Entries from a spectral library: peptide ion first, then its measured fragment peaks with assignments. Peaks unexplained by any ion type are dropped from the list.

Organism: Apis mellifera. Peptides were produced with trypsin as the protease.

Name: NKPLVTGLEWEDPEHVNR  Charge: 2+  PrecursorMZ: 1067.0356
70.066   27 [imm(P)]
84.082   40 [imm(K-NH3)]
226.113   12 [b2-NH3]
289.162   22 [y2]
388.231   34 [y3]
525.301   48 [y4]
653.390   19 [b6]
710.441   19 [b7]
751.376   100 [y6]
832.380   22 [y14-NH3²⁺]
840.895   21 [y14²⁺]
866.415   19 [y7]
936.988   23 [y16-H2O²⁺]
945.961   85 [y16²⁺]
1181.511   14 [y9]
1310.554   21 [y10]
1365.638   24 [b12-NH3]
1480.669   27 [y12]
1581.765   25 [y13]
P(correct): 0.99

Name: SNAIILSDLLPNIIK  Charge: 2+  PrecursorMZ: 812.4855
202.081   78 [b2]
273.120   62 [b3]
298.212   26 [int(AII)]
386.204   48 [b4]
429.231   23 [int(ILSD)]
567.355   19 [y5-NH3]
584.372   100 [y5]
810.538   23 [y7]
925.555   9 [y8]
1012.599   30 [y9]
1125.667   30 [y10]
1238.741   48 [y11]
P(correct): 0.99